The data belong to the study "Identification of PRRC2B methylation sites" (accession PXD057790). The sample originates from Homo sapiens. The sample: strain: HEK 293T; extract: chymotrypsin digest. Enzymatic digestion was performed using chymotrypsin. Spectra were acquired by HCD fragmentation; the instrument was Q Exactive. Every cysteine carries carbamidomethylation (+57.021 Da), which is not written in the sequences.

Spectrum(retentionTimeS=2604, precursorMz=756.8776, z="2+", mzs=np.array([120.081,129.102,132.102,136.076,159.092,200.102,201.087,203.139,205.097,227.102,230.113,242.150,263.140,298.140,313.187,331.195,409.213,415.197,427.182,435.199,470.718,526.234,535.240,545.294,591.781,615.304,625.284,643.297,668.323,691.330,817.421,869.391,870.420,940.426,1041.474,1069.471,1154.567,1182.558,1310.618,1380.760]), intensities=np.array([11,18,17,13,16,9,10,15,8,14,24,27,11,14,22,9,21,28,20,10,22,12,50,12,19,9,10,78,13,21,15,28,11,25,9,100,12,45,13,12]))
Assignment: RCAGPTPEAELQAL (confidence 0.99)
Theoretical neutral mass: 1511.7402 Da; Precursor error: +0.3 ppm; Matched intensity: 76%; Bond coverage: 7 of 13; Observed mass: 1511.741 Da; Order not shown by the fragments: R1-T6, P7-E8
Peak assignments:
m/z 132.102: y1+
m/z 200.102: int(QA)
m/z 201.087: int(EA)
m/z 203.139: y2+
m/z 227.102: int(PE)
m/z 242.150: int(LQ)
m/z 298.140: int(PEA)
m/z 313.187: y3-H2O+
m/z 331.195: y3+
m/z 427.182: b4-H2O+
m/z 435.199: b8++
m/z 470.718: b9++
m/z 526.234: b10-H2O++
m/z 535.240: b10++
m/z 591.781: b11++
m/z 615.304: a6+
m/z 625.284: b6-H2O+
m/z 643.297: b6+
m/z 668.323: int(PEAELQ)
m/z 691.330: b13++
m/z 869.391: b8+
m/z 940.426: b9+
m/z 1041.474: a10+
m/z 1069.471: b10+
m/z 1154.567: a11+
m/z 1182.558: b11+
m/z 1310.618: b12+